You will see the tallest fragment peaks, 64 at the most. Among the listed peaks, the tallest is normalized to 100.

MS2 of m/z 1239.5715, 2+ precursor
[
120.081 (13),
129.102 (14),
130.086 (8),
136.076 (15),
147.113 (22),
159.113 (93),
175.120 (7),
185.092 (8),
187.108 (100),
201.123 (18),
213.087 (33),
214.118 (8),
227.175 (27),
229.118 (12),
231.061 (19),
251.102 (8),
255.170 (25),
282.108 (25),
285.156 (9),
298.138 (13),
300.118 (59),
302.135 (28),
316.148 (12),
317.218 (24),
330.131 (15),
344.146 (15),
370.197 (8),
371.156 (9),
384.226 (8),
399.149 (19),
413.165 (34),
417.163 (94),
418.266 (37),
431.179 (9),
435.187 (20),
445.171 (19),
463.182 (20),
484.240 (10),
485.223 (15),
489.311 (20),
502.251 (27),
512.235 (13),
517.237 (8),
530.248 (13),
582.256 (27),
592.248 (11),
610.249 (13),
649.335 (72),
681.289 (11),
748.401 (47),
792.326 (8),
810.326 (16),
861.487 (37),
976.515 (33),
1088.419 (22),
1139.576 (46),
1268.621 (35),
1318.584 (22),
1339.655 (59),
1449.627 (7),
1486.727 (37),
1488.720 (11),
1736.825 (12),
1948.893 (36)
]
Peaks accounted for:
y1: 147.113
y3: 317.218
y4: 418.266
y6: 649.335
y7: 748.401
y8: 861.487
y9: 976.515
y10: 1139.576
y11: 1268.621
y12: 1339.655
y13: 1486.727
y15: 1736.825
y17: 1948.893
b2: 187.108
b3: 302.135
b4: 417.163
b5: 530.248
y1-H2O: 129.102
y1-NH3: 130.086
b4-H2O: 399.149
b5-H2O: 512.235
a2: 159.113
a5: 502.251
int PD-CO: 185.092
int DL-CO: 201.123
int PD: 213.087
int DL: 229.118
int DD: 231.061
int SY: 251.102
int PDS-H2O: 282.108
int PDS: 300.118
int VDD: 330.131
int DDL: 344.146
int PDSY: 463.182
int PDSYF: 610.249
int PDSYFA: 681.289
imm. F: 120.081
imm. Y: 136.076
Sequence: SVDDLPDSYFAEYDIVC(cam)ATGLK [99%]
Modifications: carbamidomethylation on C17
Share of listed intensity explained: 76%
Backbone bonds with an ion: 16 of 21
From protein: SUMO-activating enzyme subunit 1 (LOC118265833, A0A2H1WYD2)
Protein's organism: Spodoptera frugiperda
Measured neutral mass: 2477.128 Da
Order not shown by the fragments: S1-V2, P6-D7, S8-Y9, C17-A18, G20-L21

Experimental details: Species in the dataset: Spodoptera frugiperda and Trichoplusia ni. Experimental condition: strain: Sf21; material: cells; extract: tryptic peptides, high pH reversed-phase prefractionated; method: MaxQuant Andromeda peak list, HCD FTMS. The digesting enzyme was trypsin. Processing: isotope clusters collapsed and converted to charge 1; other peaks left as measured.